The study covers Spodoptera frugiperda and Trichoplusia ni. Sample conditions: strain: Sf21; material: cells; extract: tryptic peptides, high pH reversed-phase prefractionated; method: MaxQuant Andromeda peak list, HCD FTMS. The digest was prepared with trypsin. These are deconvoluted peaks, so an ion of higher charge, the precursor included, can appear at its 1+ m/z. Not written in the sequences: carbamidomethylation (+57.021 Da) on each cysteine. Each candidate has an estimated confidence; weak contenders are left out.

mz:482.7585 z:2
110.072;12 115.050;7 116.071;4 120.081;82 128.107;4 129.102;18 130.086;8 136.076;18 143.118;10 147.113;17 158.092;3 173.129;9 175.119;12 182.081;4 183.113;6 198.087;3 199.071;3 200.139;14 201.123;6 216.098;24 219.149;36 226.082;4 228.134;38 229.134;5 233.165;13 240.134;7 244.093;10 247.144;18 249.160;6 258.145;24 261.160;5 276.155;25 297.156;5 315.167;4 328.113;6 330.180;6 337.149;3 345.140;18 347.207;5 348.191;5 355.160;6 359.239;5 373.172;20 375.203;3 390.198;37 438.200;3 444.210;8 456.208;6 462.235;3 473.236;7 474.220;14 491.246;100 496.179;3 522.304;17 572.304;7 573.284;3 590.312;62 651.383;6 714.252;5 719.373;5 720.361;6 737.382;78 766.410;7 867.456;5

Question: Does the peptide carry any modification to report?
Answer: No modifications to list.

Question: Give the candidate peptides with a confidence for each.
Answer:
  GGIFVTNEK: 99%

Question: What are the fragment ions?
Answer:
115.050,b2
120.081,imm F
129.102,y1-H2O
130.086,y1-NH3
147.113,y1
173.129,VT-CO internal
183.113,VT-H2O internal
198.087,TN-H2O internal
200.139,a3
201.123,VT internal
216.098,TN internal
219.149,FV-CO internal
226.082,NE-H2O internal
228.134,b3
233.165,IF-CO internal
244.093,NE internal
247.144,FV internal
258.145,y2-H2O
261.160,IF internal
276.155,y2
297.156,VTN-H2O internal
315.167,VTN internal
330.180,FVT-H2O internal
345.140,TNE internal
347.207,a4
348.191,FVT internal
373.172,y3-NH3
375.203,b4
390.198,y3
444.210,VTNE internal
462.235,FVTN internal
473.236,y4-H2O
474.220,y4-NH3
491.246,y4
572.304,y5-H2O
573.284,y5-NH3
590.312,y5
719.373,y6-H2O
720.361,y6-NH3
737.382,y6

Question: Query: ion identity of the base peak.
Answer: The ion y4 accounts for m/z 491.246: the last 4 residues (TNEK), charge 1+.